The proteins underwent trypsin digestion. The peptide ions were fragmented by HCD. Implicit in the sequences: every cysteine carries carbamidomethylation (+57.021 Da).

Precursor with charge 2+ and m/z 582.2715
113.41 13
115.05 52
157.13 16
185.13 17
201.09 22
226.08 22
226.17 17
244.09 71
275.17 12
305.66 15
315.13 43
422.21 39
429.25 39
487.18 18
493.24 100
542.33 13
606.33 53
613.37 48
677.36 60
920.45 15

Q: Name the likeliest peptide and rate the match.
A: [+43.0058]-AENEALAM[+15.9949]QK - 85%; else something unlisted - 15%

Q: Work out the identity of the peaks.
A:
* 275.17 = y_2
* 422.21 = y_3
* 493.24 = y_4
* 606.33 = y_5
* 677.36 = y_6
* 920.45 = y_8
* 115.05 = b_1
* 244.09 = b_2
* 487.18 = b_4
* 429.25 = y_4-CH4SO
* 542.33 = y_5-CH4SO
* 613.37 = y_6-CH4SO
* 226.08 = b_2-H2O
* 157.13 = int AL-CO
* 185.13 = int AL
* 201.09 = int EA
* 315.13 = int NEA

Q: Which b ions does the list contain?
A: b1, b2 and b4.

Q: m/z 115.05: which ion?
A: The peak at m/z 115.05 is b_1: the first residue (A), charge 1+.

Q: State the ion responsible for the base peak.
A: The m/z 493.24 peak is y_4, meaning the last 4 residues (AMQK), charge 1+.